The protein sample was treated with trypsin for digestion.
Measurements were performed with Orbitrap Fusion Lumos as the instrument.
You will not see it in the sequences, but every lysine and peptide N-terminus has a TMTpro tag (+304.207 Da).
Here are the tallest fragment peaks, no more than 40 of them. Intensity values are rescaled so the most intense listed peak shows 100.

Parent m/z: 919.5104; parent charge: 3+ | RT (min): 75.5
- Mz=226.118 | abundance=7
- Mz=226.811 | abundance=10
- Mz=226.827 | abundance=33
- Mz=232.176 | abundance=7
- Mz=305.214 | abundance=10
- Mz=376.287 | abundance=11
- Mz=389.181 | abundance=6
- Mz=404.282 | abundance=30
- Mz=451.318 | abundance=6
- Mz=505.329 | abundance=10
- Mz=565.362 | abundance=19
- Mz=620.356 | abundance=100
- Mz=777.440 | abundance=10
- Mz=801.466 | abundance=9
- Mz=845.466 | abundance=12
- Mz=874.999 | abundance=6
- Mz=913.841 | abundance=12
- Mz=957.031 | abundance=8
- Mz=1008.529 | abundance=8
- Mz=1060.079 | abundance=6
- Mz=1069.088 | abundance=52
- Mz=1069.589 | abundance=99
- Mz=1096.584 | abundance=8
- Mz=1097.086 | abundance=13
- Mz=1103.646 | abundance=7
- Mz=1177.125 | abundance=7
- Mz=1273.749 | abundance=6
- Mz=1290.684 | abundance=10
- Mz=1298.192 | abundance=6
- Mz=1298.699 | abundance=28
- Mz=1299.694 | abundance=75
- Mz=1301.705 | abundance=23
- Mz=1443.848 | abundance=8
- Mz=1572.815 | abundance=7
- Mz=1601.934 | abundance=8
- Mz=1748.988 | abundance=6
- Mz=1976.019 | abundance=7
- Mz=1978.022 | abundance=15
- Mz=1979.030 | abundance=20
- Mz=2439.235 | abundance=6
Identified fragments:
mz,ion
226.118,int PQ
305.214,intact tag
376.287,a1
389.181,int PQY
404.282,b1
451.318,y1
505.329,b2
565.362,y2
620.356,b3
777.440,y4
801.466,y13(2+)
845.466,b5
874.999,y14(2+)
913.841,precursor-NH3(3+)
1008.529,b6
1060.079,y17-H2O(2+)
1069.088,y17(2+)
1069.589,y17(2+) 13C
1096.584,b18(2+)
1097.086,b18(2+) 13C
1103.646,y7
1177.125,y19(2+)
1273.749,y9
1443.848,y11
1601.934,y13
1748.988,y14
Best match: VTDPQYFGTGLGIAVRPDNK
Est. probability: 99%
Share of listed intensity explained: 65%; Bond coverage: 12 of 19; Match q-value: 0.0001; Measured neutral mass: 2755.509 Da; Order not fixed by the main ion series: P4-Q5, G8-T9, G10-L11, G12-I13, A14-R16, P17-D18